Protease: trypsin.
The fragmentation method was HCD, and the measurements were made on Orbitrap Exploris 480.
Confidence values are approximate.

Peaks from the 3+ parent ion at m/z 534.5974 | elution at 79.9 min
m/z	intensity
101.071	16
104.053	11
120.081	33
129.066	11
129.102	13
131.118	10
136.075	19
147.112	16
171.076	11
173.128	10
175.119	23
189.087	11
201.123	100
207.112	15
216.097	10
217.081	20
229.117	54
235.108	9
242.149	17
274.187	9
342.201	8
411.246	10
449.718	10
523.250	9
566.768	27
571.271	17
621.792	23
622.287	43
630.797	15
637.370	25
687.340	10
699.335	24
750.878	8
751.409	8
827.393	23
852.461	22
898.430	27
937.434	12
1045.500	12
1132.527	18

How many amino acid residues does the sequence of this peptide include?
13 residues long.

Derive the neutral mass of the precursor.
In daltons, 1600.770, from (m/z − 1.00728) × 3.

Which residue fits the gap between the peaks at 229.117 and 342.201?
The residue matching the gap of 113.084 is leucine or isoleucine (L/I), residue mass 113.084.

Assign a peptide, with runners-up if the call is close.
DLIQSFAQQC[Carbamidomethyl]HVR
Confidence: 99%

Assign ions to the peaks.
201.123 a2, 229.117 b2, 622.287 y10-NH3++, 120.081 imm F, 898.430 y7, 566.768 y9++, 699.335 y5, 827.393 y6, 621.792 y10-H2O++, 175.119 y1, 1132.527 y9, 571.271 y4, 242.149 int. IQ, 101.071 imm Q, 630.797 y10++, 207.112 int. SF-CO, 1045.500 y8, 687.340 y11++, 411.246 y3, 216.097 int. QS, 449.718 y7++, 523.250 y8++, 235.108 int. SF, 274.187 y2, 342.201 b3

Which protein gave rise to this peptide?
Glutamate racemase (murI, Q1MG08, Rhizobium johnstonii), residues 134 to 146 (not unique: other genes encoding it, 1).

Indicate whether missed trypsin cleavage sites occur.
None present.